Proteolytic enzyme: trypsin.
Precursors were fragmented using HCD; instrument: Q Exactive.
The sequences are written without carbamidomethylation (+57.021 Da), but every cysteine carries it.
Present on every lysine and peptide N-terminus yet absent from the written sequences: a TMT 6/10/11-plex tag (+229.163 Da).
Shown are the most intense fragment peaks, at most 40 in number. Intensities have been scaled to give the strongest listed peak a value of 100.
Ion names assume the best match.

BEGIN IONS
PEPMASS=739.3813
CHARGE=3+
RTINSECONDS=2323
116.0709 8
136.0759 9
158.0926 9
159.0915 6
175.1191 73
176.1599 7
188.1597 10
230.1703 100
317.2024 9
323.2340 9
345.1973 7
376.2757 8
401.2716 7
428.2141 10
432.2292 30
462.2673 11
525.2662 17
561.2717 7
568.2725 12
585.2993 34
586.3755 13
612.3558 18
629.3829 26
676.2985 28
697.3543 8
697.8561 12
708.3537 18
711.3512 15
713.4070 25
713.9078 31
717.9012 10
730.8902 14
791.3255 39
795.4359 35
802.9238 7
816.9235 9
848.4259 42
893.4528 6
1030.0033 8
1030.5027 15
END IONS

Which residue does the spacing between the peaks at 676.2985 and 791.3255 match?
Gap: 115.0270 | Match: aspartate (D) | Residue mass: 115.0269

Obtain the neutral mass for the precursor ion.
(m/z − 1.00728) × 3 = 2215.122 Da.

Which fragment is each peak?
230.17: whole tag, 175.12: y1, 791.33: b5, 795.44: y7, 585.30: y5, 713.91: y10++ 13C, 432.23: b2, 676.30: b4, 713.41: y10++, 711.35: b8++, 568.27: y5-NH3, 317.20: b1, 158.09: y1-NH3, 561.27: b3, 159.09: imm(W)

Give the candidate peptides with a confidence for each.
SDEDDWSKPLPPSER
P(correct): 0.99
Also possible: n/a

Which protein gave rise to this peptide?
ATP-dependent RNA helicase DDX3X (Ddx3x, Q62167), residues 131 to 145; it is shared, with other genes numbering 1.